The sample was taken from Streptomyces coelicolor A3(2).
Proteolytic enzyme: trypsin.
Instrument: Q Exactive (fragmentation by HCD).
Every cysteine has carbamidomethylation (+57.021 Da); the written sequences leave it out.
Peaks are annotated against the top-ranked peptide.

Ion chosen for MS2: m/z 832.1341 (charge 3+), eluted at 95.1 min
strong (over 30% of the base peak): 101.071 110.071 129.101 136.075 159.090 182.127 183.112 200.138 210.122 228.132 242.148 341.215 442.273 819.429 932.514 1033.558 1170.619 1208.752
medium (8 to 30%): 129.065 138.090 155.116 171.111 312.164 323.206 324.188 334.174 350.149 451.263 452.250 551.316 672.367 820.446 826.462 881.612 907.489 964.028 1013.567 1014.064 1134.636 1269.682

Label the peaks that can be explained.
y4 442.273
y6 +TE 672.367
y7 +F 819.429
y8 +L 932.514
y9 +T 1033.558
y10 +H 1170.619
y11 +V 1269.682
y16 2+ 907.489
y17 2+ +I 964.028
y18 2+ +V 1013.567
b2 +QV 228.132
b3 +L 341.215
y3-NH3 312.164
b2-H2O 210.122
b3-H2O 323.206
b3-NH3 324.188
b4-H2O 451.263
b4-NH3 452.250
b5-NH3 551.316
a1 101.071
a2 200.138
precursor-NH3 3+ 826.462
internal IG 171.111
internal LQ 242.148
imm. H 110.071
y18 2+ isotope 1014.064

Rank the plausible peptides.
* QVLQVITDKSIVHTLFTEIGPR (confidence 99%)

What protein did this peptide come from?
Large ribosomal subunit protein bL17 (rplQ, O86775), residues 65 to 86.

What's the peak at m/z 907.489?
The ion y16 2+ gives the peak at m/z 907.489; it corresponds to the last 16 residues (TDKSIVHTLFTEIGPR), charge 2+.

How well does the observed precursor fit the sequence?
The calculated value is m/z 832.1391, and the resulting error is -6.0 ppm.